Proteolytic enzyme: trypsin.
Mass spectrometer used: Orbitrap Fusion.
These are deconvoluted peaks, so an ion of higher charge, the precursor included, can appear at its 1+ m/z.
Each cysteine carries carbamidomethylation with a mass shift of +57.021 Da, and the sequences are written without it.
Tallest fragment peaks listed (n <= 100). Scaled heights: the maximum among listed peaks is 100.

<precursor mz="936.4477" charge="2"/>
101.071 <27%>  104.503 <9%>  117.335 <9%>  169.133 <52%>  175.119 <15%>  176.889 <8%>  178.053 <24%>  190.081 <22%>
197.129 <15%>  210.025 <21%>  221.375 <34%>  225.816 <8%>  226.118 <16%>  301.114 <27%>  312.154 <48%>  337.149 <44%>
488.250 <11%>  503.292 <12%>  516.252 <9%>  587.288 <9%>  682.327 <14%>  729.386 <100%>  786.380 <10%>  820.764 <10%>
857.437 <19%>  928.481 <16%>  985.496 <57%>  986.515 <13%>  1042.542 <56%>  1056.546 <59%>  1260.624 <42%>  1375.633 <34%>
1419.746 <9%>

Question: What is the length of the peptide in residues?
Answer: 18 residues in total.

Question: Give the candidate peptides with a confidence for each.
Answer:
#1 DGQPVDGFAGAQPESQIR (confidence 0.99)

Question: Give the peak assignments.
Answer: 175.119 -> y1, 503.292 -> y4, 729.386 -> y6, 857.437 -> y7, 928.481 -> y8, 985.496 -> y9, 1056.546 -> y10, 1260.624 -> y12, 1375.633 -> y13, 786.380 -> y15 2+, 301.114 -> b3, 169.133 -> PV-CO internal, 197.129 -> PV internal, 226.118 -> QP internal, 312.154 -> PVD internal, 101.071 -> imm Q

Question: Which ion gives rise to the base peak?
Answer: m/z 729.386 is labelled y6, which refers to the last 6 residues (PESQIR), charge 1+.